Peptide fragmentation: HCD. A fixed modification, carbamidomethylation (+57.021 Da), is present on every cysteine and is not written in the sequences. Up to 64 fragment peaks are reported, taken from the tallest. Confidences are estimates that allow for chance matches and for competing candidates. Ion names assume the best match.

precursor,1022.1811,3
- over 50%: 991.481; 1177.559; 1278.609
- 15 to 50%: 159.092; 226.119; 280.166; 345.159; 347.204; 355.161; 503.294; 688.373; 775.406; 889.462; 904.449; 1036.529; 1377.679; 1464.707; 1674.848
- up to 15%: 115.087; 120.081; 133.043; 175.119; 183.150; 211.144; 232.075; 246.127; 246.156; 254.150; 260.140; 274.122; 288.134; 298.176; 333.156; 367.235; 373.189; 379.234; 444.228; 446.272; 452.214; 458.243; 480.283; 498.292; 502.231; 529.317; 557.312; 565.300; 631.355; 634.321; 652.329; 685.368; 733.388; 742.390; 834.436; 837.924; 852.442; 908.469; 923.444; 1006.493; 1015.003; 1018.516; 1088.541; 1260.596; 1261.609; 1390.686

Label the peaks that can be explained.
{"immonium F": 120.081, "immonium C(cam)": 133.043, "immonium W": 159.092, "y1+": 175.119, "internal PL-CO": 183.150, "internal PL": 211.144, "internal PQ": 226.119, "internal AC": 232.075, "internal CL-CO": 246.127, "y2+": 246.156, "internal TW-CO": 260.140, "internal CL": 274.122, "internal PLS-H2O": 280.166, "internal TW": 288.134, "internal PLS": 298.176, "internal QGF": 333.156, "b3+": 345.159, "y3+": 347.204, "internal PQE": 355.161, "internal CLV": 373.189, "internal ACLV": 444.228, "y4+": 446.272, "internal PQEP": 452.214, "b4+": 458.243, "internal PLSVT": 498.292, "internal FPQE": 502.231, "y5+": 503.294, "a5+": 529.317, "b5+": 557.312, "internal PQEPL": 565.300, "y6+": 631.355, "internal PQEPLS": 652.329, "b6+": 685.368, "y7+": 688.373, "b7+": 742.390, "y8+": 775.406, "y16++": 837.924, "b8+": 889.462, "y9+": 904.449, "y10+": 991.481, "y19-NH3++": 1006.493, "y19++": 1015.003, "b9-H2O+": 1018.516, "b9+": 1036.529, "y20++": 1088.541, "y11+": 1177.559, "y12-H2O+": 1260.596, "y12-H2O+ iso1": 1261.609, "y12+": 1278.609, "y13+": 1377.679, "b12+": 1390.686, "y14+": 1464.707, "y16+": 1674.848}

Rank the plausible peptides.
IACLVQGFFPQEPLSVTWSESGQGVTAR, confident, 99%

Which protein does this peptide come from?
Immunoglobulin heavy constant alpha 1 (IGHA1, P01876), residues 24 to 51.

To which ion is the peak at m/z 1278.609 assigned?
The m/z 1278.609 peak is y12+, meaning the last 12 residues (TWSESGQGVTAR), charge 1+.